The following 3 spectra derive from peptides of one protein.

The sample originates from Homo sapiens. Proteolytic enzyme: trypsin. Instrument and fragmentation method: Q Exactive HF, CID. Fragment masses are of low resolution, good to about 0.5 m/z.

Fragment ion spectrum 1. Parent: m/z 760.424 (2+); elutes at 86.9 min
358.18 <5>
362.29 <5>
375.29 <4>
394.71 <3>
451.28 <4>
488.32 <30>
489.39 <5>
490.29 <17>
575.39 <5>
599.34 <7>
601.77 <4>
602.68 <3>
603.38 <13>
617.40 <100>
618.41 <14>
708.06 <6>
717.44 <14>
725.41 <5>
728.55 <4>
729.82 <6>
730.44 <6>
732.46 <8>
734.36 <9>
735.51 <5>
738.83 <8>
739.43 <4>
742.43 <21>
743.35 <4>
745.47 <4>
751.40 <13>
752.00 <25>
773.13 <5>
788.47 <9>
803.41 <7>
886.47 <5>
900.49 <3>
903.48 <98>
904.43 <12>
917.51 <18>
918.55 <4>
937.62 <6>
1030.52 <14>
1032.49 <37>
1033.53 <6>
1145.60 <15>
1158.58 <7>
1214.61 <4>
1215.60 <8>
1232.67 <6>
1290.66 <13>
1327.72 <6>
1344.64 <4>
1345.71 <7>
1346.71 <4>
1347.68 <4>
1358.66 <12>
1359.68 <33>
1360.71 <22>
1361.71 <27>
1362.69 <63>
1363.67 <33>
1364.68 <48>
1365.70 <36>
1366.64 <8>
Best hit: (tmtpro)-GQLNADEISLR
ID confidence: 99%
Peaks accounted for:
375.29,y3
488.32,y4
617.40,y5
732.46,y6
803.41,y7
917.51,y8
1030.52,y9
1158.58,y10
362.29,b1
490.29,b2
603.38,b3
717.44,b4
788.47,b5
903.48,b6
1032.49,b7
1145.60,b8
1232.67,b9
1345.71,b10
358.18,y3-NH3
599.34,y5-H2O
900.49,y8-NH3
886.47,b6-NH3
1214.61,b9-H2O
1215.60,b9-NH3
1327.72,b10-H2O
575.39,a3
751.40,p-H2O++
489.39,y4 M+1
618.41,y5 M+1
904.43,b6 M+1
918.55,y8 M+1
1033.53,b7 M+1
1346.71,b10 M+1

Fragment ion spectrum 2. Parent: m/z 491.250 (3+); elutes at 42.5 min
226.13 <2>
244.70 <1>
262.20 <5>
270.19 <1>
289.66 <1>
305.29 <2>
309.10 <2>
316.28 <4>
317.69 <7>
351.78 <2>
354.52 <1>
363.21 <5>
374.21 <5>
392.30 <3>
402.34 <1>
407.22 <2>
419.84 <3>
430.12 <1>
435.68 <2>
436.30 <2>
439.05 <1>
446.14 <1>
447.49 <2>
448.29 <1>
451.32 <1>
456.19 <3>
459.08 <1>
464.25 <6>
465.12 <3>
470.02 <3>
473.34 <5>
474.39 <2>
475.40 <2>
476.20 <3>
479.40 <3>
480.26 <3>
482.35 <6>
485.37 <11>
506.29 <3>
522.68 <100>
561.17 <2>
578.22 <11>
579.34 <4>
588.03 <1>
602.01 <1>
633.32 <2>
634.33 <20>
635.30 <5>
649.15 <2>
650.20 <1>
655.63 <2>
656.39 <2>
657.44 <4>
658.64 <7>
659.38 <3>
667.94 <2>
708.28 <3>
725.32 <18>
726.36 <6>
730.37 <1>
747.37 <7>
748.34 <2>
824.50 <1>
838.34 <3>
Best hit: (tmtpro)-SNQLFNGHGGH
ID confidence: 99%
Peaks accounted for:
464.25,y5
578.22,y6
725.32,y7
363.21,y7++
838.34,y8
419.84,y8++
392.30,b1
506.29,b2
634.33,b3
747.37,b4
485.37,p-H2O+++
579.34,y6 M+1
635.30,b3 M+1
726.36,y7 M+1
748.34,b4 M+1

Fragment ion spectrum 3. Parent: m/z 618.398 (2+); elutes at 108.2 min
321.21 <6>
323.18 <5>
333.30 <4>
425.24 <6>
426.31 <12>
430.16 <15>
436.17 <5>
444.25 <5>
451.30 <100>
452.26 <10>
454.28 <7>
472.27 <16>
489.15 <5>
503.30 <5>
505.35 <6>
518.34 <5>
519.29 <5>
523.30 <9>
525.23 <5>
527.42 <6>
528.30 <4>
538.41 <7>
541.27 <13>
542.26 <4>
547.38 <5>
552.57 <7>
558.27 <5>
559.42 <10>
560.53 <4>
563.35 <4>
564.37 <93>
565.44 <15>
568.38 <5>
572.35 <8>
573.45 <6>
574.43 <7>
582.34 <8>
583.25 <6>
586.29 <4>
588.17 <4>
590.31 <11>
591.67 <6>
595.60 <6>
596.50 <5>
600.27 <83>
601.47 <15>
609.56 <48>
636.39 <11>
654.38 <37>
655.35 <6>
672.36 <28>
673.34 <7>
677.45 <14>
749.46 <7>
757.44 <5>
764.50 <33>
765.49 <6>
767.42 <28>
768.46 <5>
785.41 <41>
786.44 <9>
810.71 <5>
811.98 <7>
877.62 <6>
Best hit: ASSLISLLK(tmtpro)
ID confidence: 99%
Peaks accounted for:
451.30,y1
564.37,y2
677.45,y3
764.50,y4
877.62,y5
472.27,b5
559.42,b6
672.36,b7
785.41,b8
547.38,y2-NH3
454.28,b5-H2O
541.27,b6-H2O
654.38,b7-H2O
767.42,b8-H2O
609.56,p-H2O++
452.26,y1 M+1
542.26,b6-H2O M+1
560.53,b6 M+1
565.44,y2 M+1
655.35,b7-H2O M+1
673.34,b7 M+1
765.49,y4 M+1
768.46,b8-H2O M+1
786.44,b8 M+1

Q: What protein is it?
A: Eukaryotic translation initiation factor 4 gamma 2 (EIF4G2, P78344).

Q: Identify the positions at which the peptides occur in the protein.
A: SNQLFNGHGGH (403-413), GQLNADEISLR (465-475), ASSLISLLK (600-608).

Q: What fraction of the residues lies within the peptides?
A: 31 of 907 residues; coverage 3%.